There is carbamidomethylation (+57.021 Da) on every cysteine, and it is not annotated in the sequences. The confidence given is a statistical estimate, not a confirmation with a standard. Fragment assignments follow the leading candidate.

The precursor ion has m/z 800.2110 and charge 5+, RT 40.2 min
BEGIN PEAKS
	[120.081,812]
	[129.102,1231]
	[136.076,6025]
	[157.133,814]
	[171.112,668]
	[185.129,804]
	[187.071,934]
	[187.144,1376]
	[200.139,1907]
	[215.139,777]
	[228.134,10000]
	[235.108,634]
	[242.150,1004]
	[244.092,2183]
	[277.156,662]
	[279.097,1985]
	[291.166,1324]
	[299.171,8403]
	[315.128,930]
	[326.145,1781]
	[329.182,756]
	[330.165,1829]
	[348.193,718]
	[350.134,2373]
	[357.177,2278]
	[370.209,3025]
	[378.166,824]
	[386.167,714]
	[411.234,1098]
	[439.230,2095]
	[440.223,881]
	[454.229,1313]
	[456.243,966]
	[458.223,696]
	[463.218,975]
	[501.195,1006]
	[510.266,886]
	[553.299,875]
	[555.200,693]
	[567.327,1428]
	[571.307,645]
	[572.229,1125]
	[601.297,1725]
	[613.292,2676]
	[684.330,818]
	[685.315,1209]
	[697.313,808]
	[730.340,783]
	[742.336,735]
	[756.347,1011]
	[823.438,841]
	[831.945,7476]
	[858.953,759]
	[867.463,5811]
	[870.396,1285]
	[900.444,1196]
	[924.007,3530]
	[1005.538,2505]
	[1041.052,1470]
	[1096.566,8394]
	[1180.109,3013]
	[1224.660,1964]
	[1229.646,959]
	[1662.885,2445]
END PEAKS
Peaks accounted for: y3 +GSK (291.166); y4 +Y (454.229); y5 +F (601.297); y6 +E (730.340); y8 +VA (900.444); y10 +PV (1096.566); y11 +K (1224.660); y15 (1662.885); y15++ (831.945); y16++ +A (867.463); y17++ +L (924.007); y18++ +Y (1005.538); y19++ +A (1041.052); y21++ +YD (1180.109); y22++ +V (1229.646); b2 +(carb)-AI (228.134); b3 +A (299.171); b4 +A (370.209); b6 +NE (613.292); b7 +A (684.330); b9 +DA (870.396); y1-H2O (129.102); y15-NH3++ (823.438); y16-NH3++ (858.953); a2 (200.139); int IA-CO (157.133); int AV (171.112); int IA (185.129); int AD (187.071); int TL-CO (187.144); int TL (215.139); int AY (235.108); int AGL (242.150); int NE (244.092); int YL (277.156); int YD (279.097); int ANE (315.128); int PNN (326.145); int TLD (330.165); int AYL (348.193); int YDA (350.134); int ADAV (357.177); int VYD (378.166); int AANE (386.167); int PNNL (439.230); int DAYL (463.218); int PNNLK (567.327); immonium F (120.081); immonium Y (136.076)
Putative peptide: (carb)-AIAANEADAVTLDAGLVYDAYLAPNNLKPVVAEFYGSK
Confidence: fairly confident, 90%
Modified residues: carbamylation on the N-terminus | Formula: C181H278N44O58 | Monoisotopic mass: 3996.0157 Da | Intensity explained: 89% | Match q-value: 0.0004 | Organism: Homo sapiens | Precursor neutral mass: 3996.019 Da

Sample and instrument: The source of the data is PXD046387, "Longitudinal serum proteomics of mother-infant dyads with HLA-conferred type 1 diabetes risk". The sample material stems from Homo sapiens. Experimental condition: material: serum; clinical group: HLA-conferred type 1 diabetes risk; time: time of delivery. For digestion, trypsin was used. Fragment spectra were generated by HCD and measured on Q Exactive HF.